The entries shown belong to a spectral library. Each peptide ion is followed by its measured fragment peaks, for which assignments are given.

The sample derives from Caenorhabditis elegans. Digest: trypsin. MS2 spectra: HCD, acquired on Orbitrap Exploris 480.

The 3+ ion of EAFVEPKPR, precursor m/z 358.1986
	120.080(520) imm. F
	129.101(308)
	130.086(110)
	147.112(297)
	155.081(320)
	157.133(39)
	166.049(140)
	172.107(69)
	173.091(32) a2
	175.118(40) y1
	177.101(35)
	183.075(578) b2-H2O
	185.128(51)
	185.164(34)
	191.117(37)
	197.128(47)
	199.180(92)
	200.102(719)
	200.136(62)
	201.124(90)
	218.149(364)
	219.112(33)
	219.148(229)
	226.154(36)
	227.174(144)
	229.116(75)
	247.142(94)
	249.162(262) y4^2+
	256.165(50)
	272.170(144) y2
	289.185(436)
	290.147(25)
	291.503(81) y7^3+
	298.211(179)
	301.177(23)
	304.678(390) y5-H2O^2+
	313.204(213)
	314.192(26)
	318.176(21)
	330.145(27) b3-H2O
	338.206(74)
	340.701(145)
	341.252(27)
	349.209(46)
	363.217(138) y6^2+
	369.248(63)
	389.239(30)
	400.267(21) y3
	402.269(379)
	409.241(80)
	436.751(103) y7^2+
	472.271(21) y8^2+
	480.284(29) y4-NH3
	497.316(425) y4
	502.319(36)
	503.292(21)
	514.298(24)
	515.352(999)
	601.350(26)
	602.345(24)
	608.346(26) y5-H2O
	626.379(509)
	643.411(96)
	725.429(33) y6
Conf.: secure

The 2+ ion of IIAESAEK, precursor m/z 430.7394
	129.101(23) y1-H2O
	130.085(13) y1-NH3
	147.112(39) y1
	159.076(18) int(SA)
	173.092(12) int(AE-CO)
	185.128(12) int(IA)
	199.179(717) a2
	201.086(42) int(AE)
	227.174(144) b2
	240.132(11)
	258.143(45) y2-H2O
	270.107(25) int(AES-H2O)
	276.154(73) y2
	288.117(60) int(AES)
	298.211(13) b3
	341.143(38)
	347.189(48) y3
	359.155(38) int(AESA)
	434.222(138) y4
	460.201(22)
	488.196(33)
	545.254(17) y5-H2O
	563.263(77) y5
	616.291(24) y6-H2O
	634.300(999) y6
	747.383(270) y7
Conf.: secure

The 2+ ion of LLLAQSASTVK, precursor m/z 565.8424
	120.080(236)
	129.102(359) y1-H2O
	130.085(63) y1-NH3
	136.075(475)
	143.117(125)
	145.096(90)
	147.112(179) y1
	157.133(132) int(LA-CO)
	158.091(84)
	159.076(43) int(SA)
	173.092(119)
	173.128(112) int(TV-CO)
	175.118(342)
	185.127(104) int(LA)
	185.163(67)
	187.143(54)
	199.179(999) a2
	201.122(54) int(TV)
	209.104(44)
	214.153(58)
	215.138(49)
	216.096(93) int(QS)
	227.174(721) b2
	228.132(142)
	242.149(70)
	265.117(118)
	313.187(64) int(LAQ)
	321.154(255)
	338.182(44)
	340.258(103) b3
	351.691(43) y7-H2O^2+
	434.260(66) y4
	435.196(96)
	452.759(44) y9^2+
	505.293(56) y5
	531.258(90)
	548.282(225)
	574.297(50)
	592.332(229) y6
	614.396(62)
	634.809(57)
	690.333(45)
	692.324(61)
	702.374(50) y7-H2O
	703.360(96) y7-NH3
	720.387(250) y7
	741.853(157)
	773.401(66)
	775.381(45)
	791.423(627) y8
	830.474(89)
	836.398(52)
	837.391(133)
	886.485(49)
	888.440(103)
	889.454(100)
	901.501(72)
	902.492(62)
	904.506(777) y9
	914.474(95)
	929.497(73)
	959.411(52)
	966.414(57)
	1017.591(71) y10
Conf.: secure

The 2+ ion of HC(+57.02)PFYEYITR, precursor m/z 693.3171
	120.080(64) imm. F
	129.102(126)
	136.075(84) imm. Y
	147.112(158)
	155.092(409)
	157.134(69)
	158.092(37) y1-NH3
	175.119(104) y1
	183.113(88)
	185.128(35)
	185.165(95)
	195.075(99)
	200.138(260)
	212.103(82)
	213.158(40)
	226.154(140)
	228.133(137)
	233.163(48)
	244.165(999)
	253.077(34)
	261.161(38)
	270.101(107) a2
	281.068(121)
	298.096(637) b2
	298.138(44)
	343.234(40)
	357.178(68)
	397.244(34)
	472.279(38)
	510.330(75)
	538.323(133)
	552.314(64) y4
	562.750(38)
	587.312(42)
	624.794(86) y9^2+
	636.844(33)
	637.346(38)
	680.367(46)
	681.365(59) y5
	701.397(40)
	739.486(58)
	802.384(139)
	844.422(85) y6
	848.449(70)
	863.409(36)
	882.015(50)
	888.397(45)
	915.489(47)
	930.456(275)
	972.569(50)
	991.497(82) y7
	1015.555(36)
	1029.518(104)
	1043.545(219)
	1044.532(99)
	1088.536(992) y8
	1090.556(80)
	1124.566(40)
	1142.602(121)
	1158.557(101)
	1159.581(47)
	1203.561(34)
	1248.567(186) y9
	1249.594(90)
Conf.: secure

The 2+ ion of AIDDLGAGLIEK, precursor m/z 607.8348
	120.080(219)
	127.085(27)
	129.101(150) y1-H2O
	130.086(45) y1-NH3
	136.075(73)
	147.112(99) y1
	155.081(47)
	157.133(999) a2
	166.085(52)
	175.118(104)
	183.149(30)
	185.128(300) b2
	197.128(36)
	199.179(60) int(LI-CO)
	201.122(34)
	225.097(50)
	226.119(51)
	227.175(31) int(LI)
	242.150(36) int(LGA)
	258.144(43) y2-H2O
	261.972(64)
	271.176(38)
	276.154(99) y2
	299.171(57) int(LGAG)
	300.155(64) b3
	318.992(116)
	344.144(80) int(IDD)
	346.988(35)
	385.258(30)
	389.233(91) y3
	415.180(187) b4
	500.271(48)
	515.261(37)
	526.935(43)
	527.274(60)
	529.222(49)
	559.340(84) y5
	564.281(28)
	598.324(77)
	624.295(32)
	630.378(79) y6
	642.307(72)
	646.364(28)
	647.367(30)
	676.848(28)
	677.350(53)
	685.341(33)
	687.402(436) y7
	739.386(84)
	740.873(52)
	741.377(145)
	755.395(40)
	789.403(62)
	789.901(186)
	800.482(145) y8
	830.486(56)
	867.434(64)
	915.511(131) y9
	989.550(28)
	990.522(62)
	1012.522(35) y10-H2O
	1030.535(556) y10
	1030.797(30)
	1076.603(48)
Conf.: secure

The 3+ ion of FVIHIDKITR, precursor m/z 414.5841
	120.080(999) imm. F
	129.102(176)
	136.075(73)
	147.113(92)
	157.133(83)
	166.060(64)
	173.128(256)
	175.086(58)
	175.118(112) y1
	183.149(86)
	185.129(72)
	189.037(57)
	203.307(66)
	204.666(56)
	215.138(60) int(IT)
	217.080(66)
	219.148(298) a2
	226.154(193)
	244.164(103)
	251.149(171) int(IH)
	254.149(98)
	284.170(68)
	306.158(78)
	307.514(67)
	351.899(56)
	373.227(65) y6^2+
	382.138(62)
	441.757(341) y7^2+
	466.230(72)
	498.298(169) y8^2+
	517.349(82) y4
	540.315(91)
	547.833(84) y9^2+
	632.371(162) y5
	644.407(81)
	646.365(122)
	745.454(245) y6
	890.442(74)
	1149.070(67)
Conf.: secure